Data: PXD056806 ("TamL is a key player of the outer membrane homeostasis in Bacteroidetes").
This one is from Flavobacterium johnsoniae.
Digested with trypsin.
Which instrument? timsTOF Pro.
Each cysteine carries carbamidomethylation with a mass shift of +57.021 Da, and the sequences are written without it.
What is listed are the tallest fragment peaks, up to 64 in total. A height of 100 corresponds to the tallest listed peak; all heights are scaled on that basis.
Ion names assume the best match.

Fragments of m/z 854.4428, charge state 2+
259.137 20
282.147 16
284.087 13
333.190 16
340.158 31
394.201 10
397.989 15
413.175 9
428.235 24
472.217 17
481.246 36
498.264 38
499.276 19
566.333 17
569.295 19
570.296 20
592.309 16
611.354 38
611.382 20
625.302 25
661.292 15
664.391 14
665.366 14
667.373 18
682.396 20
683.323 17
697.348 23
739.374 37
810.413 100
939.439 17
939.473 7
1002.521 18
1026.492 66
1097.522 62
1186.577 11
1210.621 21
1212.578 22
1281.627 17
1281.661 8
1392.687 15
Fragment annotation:
810.413,y8
1026.492,y10
1097.522,y11
498.264,b5
611.354,b6
739.374,y7
481.246,b5-NH3
1210.621,y12
259.137,y2-NH3
682.396,b7
939.439,y9
1281.627,y13
592.309,y6
282.147,b3-NH3
333.190,y3
1392.687,y14-NH3
664.391,b7-H2O
665.366,b7-NH3
1186.577,b12-NH3
Proposed sequence: AINQALASEAFSTAGTR
Estimated probability: 0.99
Other possibilities: none close
PTMs: none
Elemental formula: C72H118N22O26
Precursor mass error: +7.2 ppm
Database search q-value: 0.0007
Protein: Quinol:cytochrome c oxidoreductase iron-sulfur protein (SAMN05444388_101280, A0A1M5G6W1)
Location: 363-379
Neutral mass: 1706.871 Da
Specificity: one end was not made by the enzyme